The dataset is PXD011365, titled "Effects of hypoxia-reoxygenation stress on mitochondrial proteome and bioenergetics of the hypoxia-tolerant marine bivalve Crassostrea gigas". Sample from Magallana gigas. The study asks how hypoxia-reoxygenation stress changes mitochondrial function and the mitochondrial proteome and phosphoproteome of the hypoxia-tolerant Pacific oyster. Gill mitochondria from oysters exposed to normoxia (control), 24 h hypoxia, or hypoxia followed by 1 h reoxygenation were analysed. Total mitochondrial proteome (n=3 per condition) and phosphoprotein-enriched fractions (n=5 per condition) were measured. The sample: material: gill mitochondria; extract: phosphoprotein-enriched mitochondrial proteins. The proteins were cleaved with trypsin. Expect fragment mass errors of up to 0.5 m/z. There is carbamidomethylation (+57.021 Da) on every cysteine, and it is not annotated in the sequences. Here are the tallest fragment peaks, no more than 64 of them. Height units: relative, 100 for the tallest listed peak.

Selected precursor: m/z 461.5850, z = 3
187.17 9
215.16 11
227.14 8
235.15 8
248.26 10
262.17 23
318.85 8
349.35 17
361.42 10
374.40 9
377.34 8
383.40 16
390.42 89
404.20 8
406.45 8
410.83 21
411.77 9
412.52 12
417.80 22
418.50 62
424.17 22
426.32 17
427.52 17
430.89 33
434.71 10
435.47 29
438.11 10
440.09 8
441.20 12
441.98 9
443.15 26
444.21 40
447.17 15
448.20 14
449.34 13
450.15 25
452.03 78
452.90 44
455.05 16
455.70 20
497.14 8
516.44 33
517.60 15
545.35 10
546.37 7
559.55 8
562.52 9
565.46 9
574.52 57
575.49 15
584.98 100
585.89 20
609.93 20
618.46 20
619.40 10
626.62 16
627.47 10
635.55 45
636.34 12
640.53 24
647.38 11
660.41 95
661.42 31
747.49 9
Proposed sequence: LTHFHEGLVTTK
Posterior probability: 0.99
Other contenders: none
Modified residues: none | Chemical formula: C63H99N17O18 | Calculated mass: 1381.7354 Da | Mass error: -1.6 ppm | Intensity explained: 29% | Bonds covered: 7 of 11 | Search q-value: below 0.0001 | Precursor neutral mass: 1381.733 Da
Annotation:
y2: 248.26
y3: 349.35
y6: 618.46
y7: 747.49
y9^2+: 516.44
y10^2+: 584.98
y10^3+: 390.42
y11^2+: 635.55
b2: 215.16
b5^2+: 318.85
b6^2+: 383.40
a2: 187.17
y7^2+ or b6-H2O^2+: 374.40
parent-H2O^3+: 455.70
y6 M+1: 619.40